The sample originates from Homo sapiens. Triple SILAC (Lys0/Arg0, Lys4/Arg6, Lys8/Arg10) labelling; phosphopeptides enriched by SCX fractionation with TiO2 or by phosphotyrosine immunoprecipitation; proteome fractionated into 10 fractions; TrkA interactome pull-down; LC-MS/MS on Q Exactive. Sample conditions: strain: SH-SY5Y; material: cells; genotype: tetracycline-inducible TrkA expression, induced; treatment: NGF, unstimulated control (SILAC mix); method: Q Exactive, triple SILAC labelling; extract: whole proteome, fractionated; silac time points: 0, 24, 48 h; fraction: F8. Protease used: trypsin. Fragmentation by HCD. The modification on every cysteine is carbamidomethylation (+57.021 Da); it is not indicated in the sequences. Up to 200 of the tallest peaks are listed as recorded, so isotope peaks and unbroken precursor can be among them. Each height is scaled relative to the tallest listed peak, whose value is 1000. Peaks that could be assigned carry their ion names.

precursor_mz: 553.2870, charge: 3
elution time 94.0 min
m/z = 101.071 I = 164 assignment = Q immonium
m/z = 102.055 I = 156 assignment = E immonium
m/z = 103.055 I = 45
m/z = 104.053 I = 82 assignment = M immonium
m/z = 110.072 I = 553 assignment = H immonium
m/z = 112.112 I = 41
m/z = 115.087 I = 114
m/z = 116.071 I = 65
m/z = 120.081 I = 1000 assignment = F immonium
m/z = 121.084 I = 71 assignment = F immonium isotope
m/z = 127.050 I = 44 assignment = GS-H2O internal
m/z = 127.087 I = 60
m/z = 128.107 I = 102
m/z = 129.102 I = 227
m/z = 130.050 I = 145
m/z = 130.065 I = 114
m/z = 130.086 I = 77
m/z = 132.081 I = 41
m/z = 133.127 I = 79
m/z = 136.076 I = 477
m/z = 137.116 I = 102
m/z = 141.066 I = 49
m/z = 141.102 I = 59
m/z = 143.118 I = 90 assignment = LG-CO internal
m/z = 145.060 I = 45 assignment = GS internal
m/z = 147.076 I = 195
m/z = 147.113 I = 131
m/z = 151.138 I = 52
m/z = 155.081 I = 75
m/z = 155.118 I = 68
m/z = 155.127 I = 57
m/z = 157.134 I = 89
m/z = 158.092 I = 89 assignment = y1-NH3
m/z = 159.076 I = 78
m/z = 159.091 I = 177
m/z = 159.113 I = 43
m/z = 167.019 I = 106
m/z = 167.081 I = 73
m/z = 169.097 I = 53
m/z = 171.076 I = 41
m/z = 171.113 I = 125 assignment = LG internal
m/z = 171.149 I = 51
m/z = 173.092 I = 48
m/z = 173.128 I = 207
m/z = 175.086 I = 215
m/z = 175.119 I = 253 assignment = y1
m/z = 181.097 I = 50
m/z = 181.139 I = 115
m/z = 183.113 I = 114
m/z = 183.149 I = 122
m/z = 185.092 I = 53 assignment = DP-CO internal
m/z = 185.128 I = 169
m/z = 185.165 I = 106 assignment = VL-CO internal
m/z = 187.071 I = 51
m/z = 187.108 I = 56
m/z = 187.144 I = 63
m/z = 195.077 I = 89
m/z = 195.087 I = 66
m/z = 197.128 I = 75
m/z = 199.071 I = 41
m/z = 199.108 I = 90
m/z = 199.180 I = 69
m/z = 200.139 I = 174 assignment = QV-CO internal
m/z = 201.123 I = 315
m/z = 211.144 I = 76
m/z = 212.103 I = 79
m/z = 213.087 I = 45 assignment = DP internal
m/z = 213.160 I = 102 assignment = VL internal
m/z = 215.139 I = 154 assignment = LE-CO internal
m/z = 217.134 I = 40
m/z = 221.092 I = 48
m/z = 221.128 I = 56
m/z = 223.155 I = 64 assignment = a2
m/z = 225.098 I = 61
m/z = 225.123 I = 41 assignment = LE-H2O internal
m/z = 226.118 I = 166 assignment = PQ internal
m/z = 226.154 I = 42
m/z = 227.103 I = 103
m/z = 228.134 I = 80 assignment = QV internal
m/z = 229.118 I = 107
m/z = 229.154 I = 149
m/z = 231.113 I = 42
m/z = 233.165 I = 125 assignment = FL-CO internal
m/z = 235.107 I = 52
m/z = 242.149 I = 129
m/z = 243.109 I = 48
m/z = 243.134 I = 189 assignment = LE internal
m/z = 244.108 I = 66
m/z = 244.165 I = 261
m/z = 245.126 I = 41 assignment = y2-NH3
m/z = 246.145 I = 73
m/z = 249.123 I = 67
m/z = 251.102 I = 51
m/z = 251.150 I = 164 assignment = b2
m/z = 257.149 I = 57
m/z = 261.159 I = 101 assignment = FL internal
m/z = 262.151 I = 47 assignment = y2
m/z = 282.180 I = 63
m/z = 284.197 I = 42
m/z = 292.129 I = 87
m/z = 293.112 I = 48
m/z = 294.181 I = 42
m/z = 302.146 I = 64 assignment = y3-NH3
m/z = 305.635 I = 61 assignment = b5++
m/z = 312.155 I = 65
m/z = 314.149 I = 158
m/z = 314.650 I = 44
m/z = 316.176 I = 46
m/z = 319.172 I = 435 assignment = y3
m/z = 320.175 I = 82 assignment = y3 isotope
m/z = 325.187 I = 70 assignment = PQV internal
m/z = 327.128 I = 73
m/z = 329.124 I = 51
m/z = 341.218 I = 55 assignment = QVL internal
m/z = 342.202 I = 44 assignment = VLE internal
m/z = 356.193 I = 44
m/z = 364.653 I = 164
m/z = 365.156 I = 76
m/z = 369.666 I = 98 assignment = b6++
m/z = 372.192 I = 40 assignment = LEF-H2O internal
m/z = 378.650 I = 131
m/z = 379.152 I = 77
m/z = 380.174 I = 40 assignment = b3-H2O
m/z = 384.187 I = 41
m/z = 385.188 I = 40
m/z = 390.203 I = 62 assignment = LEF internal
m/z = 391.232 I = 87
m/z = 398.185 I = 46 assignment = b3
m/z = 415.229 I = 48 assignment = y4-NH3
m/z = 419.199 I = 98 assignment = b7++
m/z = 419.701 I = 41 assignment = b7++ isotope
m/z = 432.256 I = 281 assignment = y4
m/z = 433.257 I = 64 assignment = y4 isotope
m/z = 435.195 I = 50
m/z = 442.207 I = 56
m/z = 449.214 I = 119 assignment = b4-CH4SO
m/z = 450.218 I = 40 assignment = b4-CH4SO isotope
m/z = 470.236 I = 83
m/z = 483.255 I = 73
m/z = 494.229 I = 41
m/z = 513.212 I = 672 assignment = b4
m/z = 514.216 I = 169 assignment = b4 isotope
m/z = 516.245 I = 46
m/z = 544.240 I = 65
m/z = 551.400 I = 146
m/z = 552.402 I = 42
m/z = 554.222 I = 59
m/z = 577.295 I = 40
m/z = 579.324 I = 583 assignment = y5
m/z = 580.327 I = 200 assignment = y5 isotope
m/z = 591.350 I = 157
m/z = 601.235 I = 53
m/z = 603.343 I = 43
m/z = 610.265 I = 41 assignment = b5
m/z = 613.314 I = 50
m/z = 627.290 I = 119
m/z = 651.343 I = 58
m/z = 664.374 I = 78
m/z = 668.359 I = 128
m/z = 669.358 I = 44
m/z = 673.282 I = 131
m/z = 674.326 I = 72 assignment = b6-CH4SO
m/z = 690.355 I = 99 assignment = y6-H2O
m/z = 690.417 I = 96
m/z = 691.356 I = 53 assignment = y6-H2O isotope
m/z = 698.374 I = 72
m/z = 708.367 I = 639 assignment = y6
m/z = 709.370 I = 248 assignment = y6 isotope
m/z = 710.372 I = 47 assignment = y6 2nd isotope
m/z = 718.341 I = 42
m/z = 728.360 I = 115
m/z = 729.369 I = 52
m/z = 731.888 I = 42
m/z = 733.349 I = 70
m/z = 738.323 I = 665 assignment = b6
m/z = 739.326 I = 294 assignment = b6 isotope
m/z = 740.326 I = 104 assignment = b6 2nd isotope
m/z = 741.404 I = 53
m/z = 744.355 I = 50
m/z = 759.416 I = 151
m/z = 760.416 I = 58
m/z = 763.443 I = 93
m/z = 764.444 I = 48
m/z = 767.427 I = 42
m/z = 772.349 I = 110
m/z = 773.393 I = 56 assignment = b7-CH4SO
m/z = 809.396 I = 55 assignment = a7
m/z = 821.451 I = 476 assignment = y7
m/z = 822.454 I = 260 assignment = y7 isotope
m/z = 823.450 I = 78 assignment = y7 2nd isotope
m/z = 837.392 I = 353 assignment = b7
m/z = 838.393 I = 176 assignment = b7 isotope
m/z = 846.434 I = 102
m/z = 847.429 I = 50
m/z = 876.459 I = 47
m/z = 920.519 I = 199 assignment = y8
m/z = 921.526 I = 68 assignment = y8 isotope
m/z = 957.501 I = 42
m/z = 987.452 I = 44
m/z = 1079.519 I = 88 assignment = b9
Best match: HLM(+15.99)DPQVLEFLGSR (very likely)
PTMs: oxidation on M3; Chemical formula: C73H116N20O22S; Mass error: +5.9 ppm; Neutral mass: 1656.839 Da; Order not shown by the fragments: H1-L2